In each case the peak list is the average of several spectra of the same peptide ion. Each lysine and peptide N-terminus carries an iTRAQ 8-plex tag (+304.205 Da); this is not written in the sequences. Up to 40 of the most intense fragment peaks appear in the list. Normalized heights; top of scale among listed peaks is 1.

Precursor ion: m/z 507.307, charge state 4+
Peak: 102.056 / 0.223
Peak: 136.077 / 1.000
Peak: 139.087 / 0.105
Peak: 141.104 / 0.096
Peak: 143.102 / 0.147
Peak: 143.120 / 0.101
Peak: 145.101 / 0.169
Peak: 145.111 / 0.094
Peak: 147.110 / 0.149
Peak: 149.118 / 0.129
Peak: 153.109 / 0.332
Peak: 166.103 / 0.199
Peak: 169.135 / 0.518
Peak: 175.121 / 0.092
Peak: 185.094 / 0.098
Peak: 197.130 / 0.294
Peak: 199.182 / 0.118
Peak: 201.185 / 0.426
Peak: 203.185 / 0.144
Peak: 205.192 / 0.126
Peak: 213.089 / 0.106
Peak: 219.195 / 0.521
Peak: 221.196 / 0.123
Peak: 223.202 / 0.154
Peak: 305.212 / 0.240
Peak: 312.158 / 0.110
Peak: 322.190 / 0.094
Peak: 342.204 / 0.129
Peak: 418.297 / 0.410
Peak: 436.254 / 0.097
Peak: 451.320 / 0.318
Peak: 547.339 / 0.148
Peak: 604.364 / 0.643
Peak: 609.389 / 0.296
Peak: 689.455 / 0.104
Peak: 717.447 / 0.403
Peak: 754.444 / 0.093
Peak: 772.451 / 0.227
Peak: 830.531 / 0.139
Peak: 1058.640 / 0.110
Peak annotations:
451.320,y1
609.389,y3
772.451,y4
418.297,b1
547.339,b2
604.364,b3
717.447,b4
830.531,b5
1058.640,b7
754.444,y4-H2O
689.455,a4
169.135,internal PV-CO
185.094,internal DP-CO
197.130,internal PV
213.089,internal DP
312.158,internal DPV
342.204,internal LLD
102.056,immonium E
136.077,immonium Y
305.212,whole tag
Top hit: LEGILLDPVYTGK
ID confidence: 99%
Molecular formula: C80[13C]14H156N20[15N]2O26
Protein: D-cysteine desulfhydrase (dcyD, P76316)

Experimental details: This sample is of Escherichia coli origin. Fragmentation was done with HCD.